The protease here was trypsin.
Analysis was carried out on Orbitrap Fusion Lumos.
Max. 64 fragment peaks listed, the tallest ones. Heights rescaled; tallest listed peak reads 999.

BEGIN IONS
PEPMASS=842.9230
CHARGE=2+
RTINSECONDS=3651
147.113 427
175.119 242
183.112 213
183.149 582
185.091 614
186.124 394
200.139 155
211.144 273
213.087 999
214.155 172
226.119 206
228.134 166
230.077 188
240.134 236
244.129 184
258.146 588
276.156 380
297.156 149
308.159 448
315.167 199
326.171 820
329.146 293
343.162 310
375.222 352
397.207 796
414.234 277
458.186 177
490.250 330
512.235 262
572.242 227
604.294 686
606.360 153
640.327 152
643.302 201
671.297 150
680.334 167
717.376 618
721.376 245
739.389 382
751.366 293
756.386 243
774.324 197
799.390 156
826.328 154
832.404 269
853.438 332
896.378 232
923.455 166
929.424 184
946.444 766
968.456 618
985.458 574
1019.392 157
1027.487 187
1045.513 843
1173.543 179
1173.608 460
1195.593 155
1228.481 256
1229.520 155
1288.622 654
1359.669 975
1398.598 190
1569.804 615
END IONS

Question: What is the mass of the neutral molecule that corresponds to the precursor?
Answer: 1683.831 Da, calculated as (m/z − 1.00728) × 2.

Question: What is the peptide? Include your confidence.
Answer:
1. DPIADKVNDINDVEK, very strong, 99%

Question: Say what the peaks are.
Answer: 213.087 -> b2 | 1359.669 -> y12 | 1045.513 -> y9 | 326.171 -> b3 | 397.207 -> b4 | 946.444 -> y8 | 604.294 -> y5 | 1288.622 -> y11 | 717.376 -> y6 | 1569.804 -> y14 | 185.091 -> a2 | 258.146 -> y2-H2O | 183.149 -> internal PI-CO | 1173.608 -> y10 | 308.159 -> b3-H2O | 147.113 -> y1 | 739.389 -> b7 | 276.156 -> y2 | 375.222 -> y3 | 853.438 -> b8 | 490.250 -> y4 | 343.162 -> internal NDI | 329.146 -> internal VND | 414.234 -> internal ADKV | 211.144 -> internal PI | 832.404 -> y7 | 512.235 -> b5 | 315.167 -> internal ADK | 230.077 -> internal ND | 244.129 -> internal DK | 929.424 -> y8-NH3 | 458.186 -> internal DIND | 680.334 -> y12(2+) | 228.134 -> internal IN | 200.139 -> internal IN-CO | 1195.593 -> b11 | 640.327 -> b6

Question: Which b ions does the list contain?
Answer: b2, b3, b4, b5, b6, b7, b8 and b11.

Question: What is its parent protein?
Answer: Inorganic pyrophosphatase (g.23626, A0A1B6EPR7, Cuerna arida), residues 197 to 211.